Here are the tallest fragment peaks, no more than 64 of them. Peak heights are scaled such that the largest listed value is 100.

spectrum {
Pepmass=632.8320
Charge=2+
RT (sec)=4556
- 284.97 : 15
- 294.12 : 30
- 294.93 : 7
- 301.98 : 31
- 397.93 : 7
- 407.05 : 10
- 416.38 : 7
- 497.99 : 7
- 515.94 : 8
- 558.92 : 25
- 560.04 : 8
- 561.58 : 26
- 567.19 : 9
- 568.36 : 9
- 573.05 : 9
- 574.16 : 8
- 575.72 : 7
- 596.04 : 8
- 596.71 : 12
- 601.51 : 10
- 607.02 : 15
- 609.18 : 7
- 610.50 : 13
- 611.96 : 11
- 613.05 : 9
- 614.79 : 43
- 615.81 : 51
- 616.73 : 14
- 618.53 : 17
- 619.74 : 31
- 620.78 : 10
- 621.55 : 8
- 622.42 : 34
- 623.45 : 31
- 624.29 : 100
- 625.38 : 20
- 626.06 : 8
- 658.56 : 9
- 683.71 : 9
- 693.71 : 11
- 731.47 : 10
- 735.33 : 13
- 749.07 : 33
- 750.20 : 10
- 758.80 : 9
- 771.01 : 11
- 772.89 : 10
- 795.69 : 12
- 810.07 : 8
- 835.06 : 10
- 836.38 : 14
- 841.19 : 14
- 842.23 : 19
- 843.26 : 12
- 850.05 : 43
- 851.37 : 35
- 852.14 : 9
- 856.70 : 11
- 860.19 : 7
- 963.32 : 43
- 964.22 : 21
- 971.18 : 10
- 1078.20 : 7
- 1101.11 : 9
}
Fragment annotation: 294.12 [y2+]; 301.98 [b2+]; 397.93 [b3-NH3+]; 407.05 [y3+]; 497.99 [b4-H2O+]; 515.94 [b4+]; 749.07 [y6+]; 750.20 [y6+ 13C]; 841.19 [b7-NH3+]; 850.05 [y7+]; 963.32 [y8+]; 964.22 [y8+ 13C]; 971.18 [b8+]; 1078.20 [y9+]
Candidates, best first: {"WDLTDNLIFK": 0.98}
PTMs: none
Chemical formula: C60H89N13O17
Mass error: -0.4 ppm
Explained intensity: 25%
Backbone bonds with an ion: 6 of 9
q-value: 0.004
Order taken from the database: D5-L7, F9-K10

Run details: Proteins were subjected to digestion with trypsin. Fragmentation = CID. Fragment tolerance: 0.5 m/z.